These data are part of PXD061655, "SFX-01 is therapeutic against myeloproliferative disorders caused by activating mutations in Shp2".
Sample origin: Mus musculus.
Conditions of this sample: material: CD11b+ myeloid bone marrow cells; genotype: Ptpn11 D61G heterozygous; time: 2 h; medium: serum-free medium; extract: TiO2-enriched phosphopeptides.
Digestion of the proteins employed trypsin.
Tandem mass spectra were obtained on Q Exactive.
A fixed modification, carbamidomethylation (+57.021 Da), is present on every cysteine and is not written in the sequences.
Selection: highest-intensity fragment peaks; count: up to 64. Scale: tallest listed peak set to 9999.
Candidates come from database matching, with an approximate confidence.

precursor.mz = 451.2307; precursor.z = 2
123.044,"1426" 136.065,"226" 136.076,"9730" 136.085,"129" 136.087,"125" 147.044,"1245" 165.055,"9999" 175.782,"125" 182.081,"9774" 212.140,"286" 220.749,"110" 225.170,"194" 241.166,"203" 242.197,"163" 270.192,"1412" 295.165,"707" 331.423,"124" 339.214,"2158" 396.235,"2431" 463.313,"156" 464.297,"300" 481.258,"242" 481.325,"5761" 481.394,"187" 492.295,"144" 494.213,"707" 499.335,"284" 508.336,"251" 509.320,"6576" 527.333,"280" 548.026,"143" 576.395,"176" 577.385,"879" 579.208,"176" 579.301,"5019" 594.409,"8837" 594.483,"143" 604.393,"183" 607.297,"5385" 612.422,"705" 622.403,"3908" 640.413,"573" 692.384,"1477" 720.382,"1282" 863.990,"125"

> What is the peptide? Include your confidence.
#1 RIS(ph)GLIY: 0.99

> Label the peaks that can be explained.
| m/z | ion |
|---|---|
| 136.076 | imm Y |
| 182.081 | y1 |
| 242.197 | a2 |
| 270.192 | b2 |
| 295.165 | y2 |
| 339.214 | b3-H3PO4 |
| 396.235 | b4-H3PO4 |
| 494.213 | b4 |
| 509.320 | b5-H3PO4 |
| 579.301 | a5 |
| 607.297 | b5 |
| 622.403 | b6-H3PO4 |
| 692.384 | a6 |
| 720.382 | b6 |

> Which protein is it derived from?
Histone H4 (H4c1, P62806), residues 46 to 52; the same sequence is also encoded elsewhere (other genes: 1).